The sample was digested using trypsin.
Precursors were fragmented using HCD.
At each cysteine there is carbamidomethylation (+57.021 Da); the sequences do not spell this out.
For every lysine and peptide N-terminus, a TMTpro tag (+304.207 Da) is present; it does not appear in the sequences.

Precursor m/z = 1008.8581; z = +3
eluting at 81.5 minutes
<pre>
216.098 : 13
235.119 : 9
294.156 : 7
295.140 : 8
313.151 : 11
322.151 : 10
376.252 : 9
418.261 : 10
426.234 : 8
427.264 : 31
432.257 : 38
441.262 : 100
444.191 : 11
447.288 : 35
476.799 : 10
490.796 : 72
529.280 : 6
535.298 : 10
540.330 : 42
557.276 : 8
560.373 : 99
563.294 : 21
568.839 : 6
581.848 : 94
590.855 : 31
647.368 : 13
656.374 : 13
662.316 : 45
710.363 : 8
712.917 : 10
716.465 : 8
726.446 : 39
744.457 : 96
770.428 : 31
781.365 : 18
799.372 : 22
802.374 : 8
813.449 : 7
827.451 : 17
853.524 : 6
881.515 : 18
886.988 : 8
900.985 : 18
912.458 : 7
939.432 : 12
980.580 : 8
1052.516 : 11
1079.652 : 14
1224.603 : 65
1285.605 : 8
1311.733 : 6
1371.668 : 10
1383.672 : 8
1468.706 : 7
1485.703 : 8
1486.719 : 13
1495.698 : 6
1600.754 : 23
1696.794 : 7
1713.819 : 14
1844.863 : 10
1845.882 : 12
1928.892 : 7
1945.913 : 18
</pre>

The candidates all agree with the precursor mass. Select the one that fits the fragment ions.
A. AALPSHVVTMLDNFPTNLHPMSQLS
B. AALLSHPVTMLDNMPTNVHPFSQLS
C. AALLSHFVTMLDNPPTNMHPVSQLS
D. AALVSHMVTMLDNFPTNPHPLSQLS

The answer is A.

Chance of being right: 0.99
Peak assignments:
216.10	internal TN
235.12	internal HP
295.14	internal PTN-H2O
313.15	internal PTN
322.15	internal PSH
376.25	b1
426.23	internal PTNL
432.26	b6-H2O^2
441.26	b6^2
444.19	internal PMSQ
447.29	b2
490.80	b7^2
540.33	b8^2
557.28	internal PMSQL
560.37	b3
563.29	internal PTNLH
581.85	b9-H2O^2
590.86	b9^2
647.37	b10-H2O^2
656.37	b10^2
662.32	y6
712.92	b11^2
716.47	a5
726.45	b5-H2O
744.46	b5
770.43	b12^2
781.37	y7-H2O
799.37	y7
827.45	b13^2
853.52	a6
881.52	b6
900.99	b14^2
912.46	y8
980.58	b7
1079.65	b8
1224.60	y11
1311.73	b10
1371.67	y12
1485.70	y13
1486.72	y13 iso1
1600.75	y14
1696.79	y15-NH3
1713.82	y15
1844.86	y16
1928.89	y17-NH3
1945.91	y17